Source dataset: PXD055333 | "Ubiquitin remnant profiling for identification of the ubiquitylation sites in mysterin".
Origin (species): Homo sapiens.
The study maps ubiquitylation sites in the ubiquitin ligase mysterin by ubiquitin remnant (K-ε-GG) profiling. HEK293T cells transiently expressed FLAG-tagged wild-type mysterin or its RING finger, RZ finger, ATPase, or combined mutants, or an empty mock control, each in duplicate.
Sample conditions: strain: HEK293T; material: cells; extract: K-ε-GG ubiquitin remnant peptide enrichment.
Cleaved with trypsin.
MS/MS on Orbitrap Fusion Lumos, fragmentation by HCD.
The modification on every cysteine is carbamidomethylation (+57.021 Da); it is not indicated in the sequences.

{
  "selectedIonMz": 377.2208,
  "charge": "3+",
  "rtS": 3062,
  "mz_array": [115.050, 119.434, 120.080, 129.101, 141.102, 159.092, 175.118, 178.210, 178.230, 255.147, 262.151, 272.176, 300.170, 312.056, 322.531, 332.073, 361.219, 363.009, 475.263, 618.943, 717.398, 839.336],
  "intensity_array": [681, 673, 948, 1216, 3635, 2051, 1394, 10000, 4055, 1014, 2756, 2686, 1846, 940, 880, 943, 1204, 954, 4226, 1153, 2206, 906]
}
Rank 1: LWLK[GG]NVSR
Certainty: almost certain, 99%
Mods: a diglycine remnant of ubiquitin on K4 | Formula: C51H84N16O13 | Theoretical neutral mass: 1128.6404 Da | Mass error: +0.2 ppm | Intensity explained: 40% | Bonds covered: 6 of 7 | Protein match: THAP domain-containing protein 11 (THAP11, Q96EK4) | Location: 35-42 | Species: Homo sapiens | Precursor neutral mass: 1128.641 Da | Order taken from the database: L1-W2
Explained peaks:
159.09	Imm-W
175.12	y1+
262.15	y2+
272.18	a2+
300.17	b2+
361.22	y3+
475.26	y4+
717.40	y5+